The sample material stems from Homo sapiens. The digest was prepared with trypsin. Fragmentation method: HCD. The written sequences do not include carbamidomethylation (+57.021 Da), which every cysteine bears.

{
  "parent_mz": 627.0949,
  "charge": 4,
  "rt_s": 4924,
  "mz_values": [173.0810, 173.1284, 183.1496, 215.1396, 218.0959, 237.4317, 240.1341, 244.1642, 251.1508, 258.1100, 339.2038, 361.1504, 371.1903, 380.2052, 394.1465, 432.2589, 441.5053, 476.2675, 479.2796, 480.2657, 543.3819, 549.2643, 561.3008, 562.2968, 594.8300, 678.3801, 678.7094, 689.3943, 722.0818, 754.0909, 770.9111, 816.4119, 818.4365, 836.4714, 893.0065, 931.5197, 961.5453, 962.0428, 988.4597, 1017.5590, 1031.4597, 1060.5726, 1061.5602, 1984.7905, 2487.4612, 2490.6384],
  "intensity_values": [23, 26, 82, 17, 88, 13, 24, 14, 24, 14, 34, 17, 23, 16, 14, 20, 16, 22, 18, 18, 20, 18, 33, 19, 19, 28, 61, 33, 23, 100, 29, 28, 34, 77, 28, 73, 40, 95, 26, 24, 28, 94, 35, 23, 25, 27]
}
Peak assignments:
* 218.10 = a2
* 251.15 = internal HL
* 258.11 = internal EQ
* 339.20 = internal PLQ
* 371.19 = internal LEQ
* 432.26 = y3
* 561.30 = y4
* 594.83 = y9²⁺
* 689.39 = y5
* 754.09 = y18³⁺
* 770.91 = y12-H2O²⁺
* 816.41 = b7-H2O
* 818.44 = y6
* 836.47 = y13²⁺
* 893.01 = y14²⁺
* 931.52 = y7
* 961.55 = y15²⁺
* 1060.57 = y8
Peptide call: NMPLQHLLEQIKELEKEREK (near certain, 99%)
Elemental formula: C109H185N31O34S
Precursor mass error: +3.3 ppm
Intensity explained: 50%
Backbone bonds with an ion: 11 of 19
Source protein: Desmoplakin (DSP, P15924)
Precursor neutral mass: 2504.350 Da